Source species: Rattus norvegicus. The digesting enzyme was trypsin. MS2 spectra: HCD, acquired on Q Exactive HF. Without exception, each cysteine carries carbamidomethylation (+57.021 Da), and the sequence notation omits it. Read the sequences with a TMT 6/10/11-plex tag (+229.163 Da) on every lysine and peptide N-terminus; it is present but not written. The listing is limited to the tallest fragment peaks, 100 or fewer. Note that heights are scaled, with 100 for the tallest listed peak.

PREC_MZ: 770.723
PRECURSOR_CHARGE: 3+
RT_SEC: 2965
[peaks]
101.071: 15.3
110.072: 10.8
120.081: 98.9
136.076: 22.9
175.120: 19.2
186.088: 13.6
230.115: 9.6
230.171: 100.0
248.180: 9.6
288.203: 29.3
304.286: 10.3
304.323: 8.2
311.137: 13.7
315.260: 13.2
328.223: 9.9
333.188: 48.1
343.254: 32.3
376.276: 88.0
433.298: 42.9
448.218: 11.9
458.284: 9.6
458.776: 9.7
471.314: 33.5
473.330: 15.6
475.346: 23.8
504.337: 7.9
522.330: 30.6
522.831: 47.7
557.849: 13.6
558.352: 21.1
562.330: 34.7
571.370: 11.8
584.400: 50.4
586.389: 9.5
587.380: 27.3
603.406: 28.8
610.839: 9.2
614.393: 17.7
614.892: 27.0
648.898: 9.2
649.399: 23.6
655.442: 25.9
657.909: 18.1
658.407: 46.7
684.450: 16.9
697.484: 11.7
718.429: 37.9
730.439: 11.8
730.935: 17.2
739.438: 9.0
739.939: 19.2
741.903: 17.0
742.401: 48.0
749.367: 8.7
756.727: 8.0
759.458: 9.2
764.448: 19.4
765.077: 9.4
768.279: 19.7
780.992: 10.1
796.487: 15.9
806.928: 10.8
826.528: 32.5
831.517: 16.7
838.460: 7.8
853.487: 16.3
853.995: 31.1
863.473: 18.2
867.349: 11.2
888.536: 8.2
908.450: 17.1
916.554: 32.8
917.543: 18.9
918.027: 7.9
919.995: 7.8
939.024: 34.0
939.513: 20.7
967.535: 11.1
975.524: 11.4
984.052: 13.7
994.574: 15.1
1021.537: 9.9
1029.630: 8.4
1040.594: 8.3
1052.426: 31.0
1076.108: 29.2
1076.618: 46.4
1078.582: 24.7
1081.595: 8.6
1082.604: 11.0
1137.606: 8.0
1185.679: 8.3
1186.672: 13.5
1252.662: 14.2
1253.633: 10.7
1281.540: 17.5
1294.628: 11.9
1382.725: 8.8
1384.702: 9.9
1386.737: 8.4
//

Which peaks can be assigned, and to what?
{"101.07": "immonium Q", "120.08": "immonium F", "175.12": "y1", "230.17": "intact tag", "333.19": "y3", "448.22": "y4", "471.31": "b3", "584.40": "b4", "655.44": "b5", "768.28": "y6", "867.35": "y7", "916.55": "b7", "1029.63": "b8", "1052.43": "y9", "1281.54": "y11"}

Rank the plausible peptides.
GALLANFLTQGQVCCN[+0.9840]GTR, very strong